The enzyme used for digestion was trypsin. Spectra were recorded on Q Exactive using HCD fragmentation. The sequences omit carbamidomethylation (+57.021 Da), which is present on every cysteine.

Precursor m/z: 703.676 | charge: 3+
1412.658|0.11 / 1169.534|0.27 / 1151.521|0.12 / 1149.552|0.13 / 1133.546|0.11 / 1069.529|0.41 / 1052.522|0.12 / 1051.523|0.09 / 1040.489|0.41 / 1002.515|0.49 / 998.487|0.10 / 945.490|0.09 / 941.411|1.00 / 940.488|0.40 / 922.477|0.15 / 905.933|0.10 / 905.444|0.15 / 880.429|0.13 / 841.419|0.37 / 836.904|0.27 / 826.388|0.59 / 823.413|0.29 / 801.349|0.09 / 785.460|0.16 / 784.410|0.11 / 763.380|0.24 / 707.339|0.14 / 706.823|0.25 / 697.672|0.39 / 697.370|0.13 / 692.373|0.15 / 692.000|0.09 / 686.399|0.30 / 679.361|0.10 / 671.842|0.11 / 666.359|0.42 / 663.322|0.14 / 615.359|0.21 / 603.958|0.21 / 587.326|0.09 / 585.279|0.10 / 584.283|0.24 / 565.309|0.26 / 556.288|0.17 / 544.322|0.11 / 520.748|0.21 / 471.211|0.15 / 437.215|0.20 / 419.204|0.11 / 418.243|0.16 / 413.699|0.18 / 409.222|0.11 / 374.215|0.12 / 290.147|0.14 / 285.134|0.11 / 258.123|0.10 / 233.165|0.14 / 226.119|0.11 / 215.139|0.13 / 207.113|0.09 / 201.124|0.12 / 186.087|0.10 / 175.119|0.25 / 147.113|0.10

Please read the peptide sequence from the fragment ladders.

With m/z 703.676 and charge 3+, the precursor has a neutral mass of 2108.006 Da.

y series, read from the C-terminus, beginning at water plus a proton (19.018):
y1 175.119: +156.101 = R
y2 290.147: +115.028 = D
y3 418.243: +128.096 = K
y4 565.309: +147.066 = F
y5 666.359: +101.050 = T
y6 826.388: +160.029 = C(+57.02)
y7 941.411: +115.023 = D
y8 1040.489: +99.078 = V
y9 1169.534: +129.045 = E
y? 1412.658: +243.124 = possibly D + K, or R + S (order not shown)
MH+ - last y ion: 696.36 = unidentified residues

b ladder, starting at 1.007 for a proton, read from the N-terminus:
b? 437.215: +436.208 = unidentified residues
b? 584.283: +147.068 = F
b? 697.370: +113.087 = L/I
b? 784.410: +87.040 = S
b? 841.419: +57.009 = G
b? 940.488: +99.069 = V
b? 1069.529: +129.041 = E

That gives (436.208 Da)FLSGVEVDCTFKDR; these steps do not settle the rest. Any L could be I.

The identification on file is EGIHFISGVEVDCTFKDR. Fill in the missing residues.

436.208 Da is EGIH, whose residues add up to 436.207.
Its calculated mass is 2108.000 Da, and the precursor gives 2108.006.

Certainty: 99%
Peak labels:
y1: 175.12
y2: 290.15
y3: 418.24
y4: 565.31
y5: 666.36
y6: 826.39
y6²⁺: 413.70
y7: 941.41
y7²⁺: 471.21
y8: 1040.49
y8²⁺: 520.75
y9: 1169.53
y11²⁺: 663.32
y12: 1412.66
y12²⁺: 706.82
y13²⁺: 763.38
y14²⁺: 836.90
y15²⁺: 905.44
y15³⁺: 603.96
b4: 437.22
b5: 584.28
b6: 697.37
b7: 784.41
b8: 841.42
b9: 940.49
b10: 1069.53
y9-H2O: 1151.52
b4-H2O: 419.20
b6-H2O: 679.36
b8-H2O: 823.41
b9-H2O: 922.48
b10-H2O: 1051.52
a4: 409.22
a5: 556.29
p-H2O³⁺: 697.67
int(IS): 201.12
int(HF): 285.13
b10-H2O M+1: 1052.52
Likely co-fragmented peptide: AWM[Oxidation]GCVAAGIAQR [z=2] - b2 258.12, y3 374.22, y5 544.32, y6 615.36, y7 686.40, y8 785.46, y9 945.49, y10 1002.52, y11 1149.55